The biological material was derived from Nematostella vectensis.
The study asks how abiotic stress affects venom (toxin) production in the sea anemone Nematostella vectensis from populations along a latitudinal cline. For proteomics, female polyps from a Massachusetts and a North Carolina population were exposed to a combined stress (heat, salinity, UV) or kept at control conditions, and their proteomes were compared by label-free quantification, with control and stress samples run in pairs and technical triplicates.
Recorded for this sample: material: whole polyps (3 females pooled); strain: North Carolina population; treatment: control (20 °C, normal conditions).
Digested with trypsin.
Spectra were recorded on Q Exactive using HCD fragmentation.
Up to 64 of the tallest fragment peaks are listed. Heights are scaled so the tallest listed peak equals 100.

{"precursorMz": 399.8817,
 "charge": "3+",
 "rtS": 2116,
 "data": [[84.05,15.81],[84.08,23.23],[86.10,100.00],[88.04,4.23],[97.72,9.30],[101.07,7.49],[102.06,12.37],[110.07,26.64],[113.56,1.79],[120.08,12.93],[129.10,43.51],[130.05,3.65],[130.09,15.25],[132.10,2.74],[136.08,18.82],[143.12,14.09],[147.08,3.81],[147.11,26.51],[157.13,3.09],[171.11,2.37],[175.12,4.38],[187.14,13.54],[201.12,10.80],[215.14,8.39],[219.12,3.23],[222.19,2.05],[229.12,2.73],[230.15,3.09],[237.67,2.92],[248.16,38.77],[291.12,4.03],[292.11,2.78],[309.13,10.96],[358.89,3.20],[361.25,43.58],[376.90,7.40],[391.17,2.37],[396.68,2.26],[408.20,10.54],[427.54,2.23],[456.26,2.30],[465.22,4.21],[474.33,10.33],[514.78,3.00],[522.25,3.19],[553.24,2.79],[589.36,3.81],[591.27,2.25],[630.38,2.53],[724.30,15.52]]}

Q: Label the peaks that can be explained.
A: y1 at 147.11, y2 at 248.16, y3 at 361.25, y4 at 474.33, y4²⁺ at 237.67, y5 at 589.36, b3 at 309.13, b4 at 408.20, b5 at 465.22, b6 at 522.25, b8 at 724.30, y1-H2O at 129.10, y1-NH3 at 130.09, y2-H2O at 230.15, b3-H2O at 291.12, b3-NH3 at 292.11, b4-NH3 at 391.17, b7-H2O at 591.27, int IT-CO at 187.14, int DI-CO at 201.12, int IT at 215.14, int DI at 229.12, imm(K-NH3) at 84.08, imm(L/I) at 86.10, imm(D) at 88.04, imm(H) at 110.07

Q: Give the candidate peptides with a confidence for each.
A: GNHVGGSDIITK
Reliability: 99%
Close rivals: nothing close

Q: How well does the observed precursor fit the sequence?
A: Calculated m/z: 399.8789; error: +6.9 ppm.

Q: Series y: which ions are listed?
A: y1, y2, y3, y4 and y5.